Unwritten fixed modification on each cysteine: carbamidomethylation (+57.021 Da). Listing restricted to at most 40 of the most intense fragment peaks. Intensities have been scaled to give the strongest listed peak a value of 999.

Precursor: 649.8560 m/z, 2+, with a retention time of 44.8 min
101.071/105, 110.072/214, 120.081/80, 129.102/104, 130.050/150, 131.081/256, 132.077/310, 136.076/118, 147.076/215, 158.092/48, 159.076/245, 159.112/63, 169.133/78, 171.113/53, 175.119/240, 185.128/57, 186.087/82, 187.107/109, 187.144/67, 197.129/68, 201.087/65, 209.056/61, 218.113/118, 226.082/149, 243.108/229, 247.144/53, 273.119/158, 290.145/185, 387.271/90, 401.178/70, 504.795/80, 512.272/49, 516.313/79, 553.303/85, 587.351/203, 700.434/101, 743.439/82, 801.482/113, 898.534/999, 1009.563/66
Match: SANQPTLAEIVR
Confidence: 99%
Mods: none
Molecular formula: C55H95N17O19
Calculated monoisotopic mass: 1297.6990 Da
Mass error: -1.2 ppm
Bond coverage: 9 of 11
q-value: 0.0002
Species: Synechococcus elongatus
Order not shown by the fragments: S1-A2, I10-V11
Peak assignments:
m/z 175.119: y1
m/z 387.271: y3
m/z 516.313: y4
m/z 587.351: y5
m/z 700.434: y6
m/z 801.482: y7
m/z 898.534: y8
m/z 159.076: b2
m/z 273.119: b3
m/z 401.178: b4
m/z 158.092: y1-17
m/z 1009.563: y9-17
m/z 504.795: y9-18^2+
m/z 131.081: a2
m/z 185.128: int. LA
m/z 186.087: int. AN
m/z 201.087: int. AE
m/z 243.108: int. NQ
m/z 512.272: int. PTLAE
m/z 101.071: Imm-Q

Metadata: The sample was sourced from Synechococcus elongatus PCC 7942 = FACHB-805. Sample conditions: strain: PCC 7942; material: isolated thylakoid membranes; genotype: wild type; medium: BG11; treatment: growth light (40 µmol photons m-2 s-1); time: 14 days. Protease for the digest: trypsin. The data come from Q Exactive.